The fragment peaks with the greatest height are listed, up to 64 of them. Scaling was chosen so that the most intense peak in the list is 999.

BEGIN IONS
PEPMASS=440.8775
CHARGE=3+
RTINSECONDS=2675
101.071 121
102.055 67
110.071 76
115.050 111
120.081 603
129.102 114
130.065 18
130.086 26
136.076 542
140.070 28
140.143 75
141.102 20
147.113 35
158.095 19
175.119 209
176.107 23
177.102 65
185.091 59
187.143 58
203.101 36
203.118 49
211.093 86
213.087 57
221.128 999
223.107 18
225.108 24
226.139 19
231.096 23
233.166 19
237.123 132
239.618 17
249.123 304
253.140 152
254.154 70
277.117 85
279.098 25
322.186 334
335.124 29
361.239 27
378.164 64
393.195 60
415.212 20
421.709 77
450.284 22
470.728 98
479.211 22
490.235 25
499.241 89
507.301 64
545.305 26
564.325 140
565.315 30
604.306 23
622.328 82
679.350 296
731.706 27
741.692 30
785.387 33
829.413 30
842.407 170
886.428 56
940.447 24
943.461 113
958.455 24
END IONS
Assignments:
102.055 immonium E
120.081 immonium F
136.076 immonium Y
158.095 y1-NH3
175.119 y1
203.101 internal ET-CO
213.087 internal ET-H2O
221.128 a2
231.096 internal ET
249.123 b2
277.117 internal FE
279.098 internal YD
322.186 y2
378.164 b3
421.709 y5²⁺
479.211 b4
564.325 y3
679.350 y4
842.407 y5
943.461 y6
Possible peptides:
  TFETYDK[GG]FR	99%
Mods: a diglycine remnant of ubiquitin on K7; Formula: C60H85N15O19; Mass error: -3.0 ppm; Share of listed intensity explained: 65%; Backbone bonds with an ion: 7 of 8; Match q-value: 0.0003

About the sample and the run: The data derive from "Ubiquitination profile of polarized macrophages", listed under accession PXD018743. Sample: Mus musculus. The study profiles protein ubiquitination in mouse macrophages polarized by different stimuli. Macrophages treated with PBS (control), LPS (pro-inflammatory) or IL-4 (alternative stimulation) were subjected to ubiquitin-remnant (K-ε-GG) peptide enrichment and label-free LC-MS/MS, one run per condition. Recorded for this sample: material: macrophages; treatment: interleukin-4; extract: K-ε-GG ubiquitin remnant peptide enrichment. The protease here was trypsin. Tandem mass spectra were obtained on Q Exactive by means of HCD fragmentation.